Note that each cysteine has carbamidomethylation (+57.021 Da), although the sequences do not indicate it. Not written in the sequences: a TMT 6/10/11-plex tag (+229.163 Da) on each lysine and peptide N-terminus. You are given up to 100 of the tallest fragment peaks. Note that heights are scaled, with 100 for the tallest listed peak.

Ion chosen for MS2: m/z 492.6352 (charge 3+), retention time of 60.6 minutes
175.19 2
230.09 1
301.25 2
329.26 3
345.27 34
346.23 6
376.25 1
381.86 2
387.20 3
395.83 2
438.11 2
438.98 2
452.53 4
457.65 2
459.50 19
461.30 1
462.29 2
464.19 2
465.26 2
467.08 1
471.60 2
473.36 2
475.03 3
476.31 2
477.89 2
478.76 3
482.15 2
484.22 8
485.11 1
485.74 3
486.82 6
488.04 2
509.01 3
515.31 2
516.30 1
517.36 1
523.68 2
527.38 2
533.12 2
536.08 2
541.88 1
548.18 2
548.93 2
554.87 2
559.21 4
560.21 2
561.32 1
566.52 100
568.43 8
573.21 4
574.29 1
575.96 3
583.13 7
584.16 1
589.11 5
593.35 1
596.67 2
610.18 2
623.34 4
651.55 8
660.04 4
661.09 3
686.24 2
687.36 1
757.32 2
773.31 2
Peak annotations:
mz,ion
566.52,b7^2+
345.27,y3
651.55,b9^2+
452.53,b5^2+
573.21,y5
509.01,b6^2+
574.29,y5 M+1
Leading candidate: RLQYLIDLGR
How sure: very strong
Close rivals: -
PTMs: only the fixed ones | Mass error: +1.0 ppm | Intensity explained: 48% | Cleavages seen: 4 of 9 | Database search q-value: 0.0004 | Organism: Mus musculus

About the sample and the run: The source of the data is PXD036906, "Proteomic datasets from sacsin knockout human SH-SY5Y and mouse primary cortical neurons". Sample source (organism): Mus musculus. Enzyme: trypsin. How were the ions fragmented? By CID. Fragment m/z values are accurate only to about 0.5.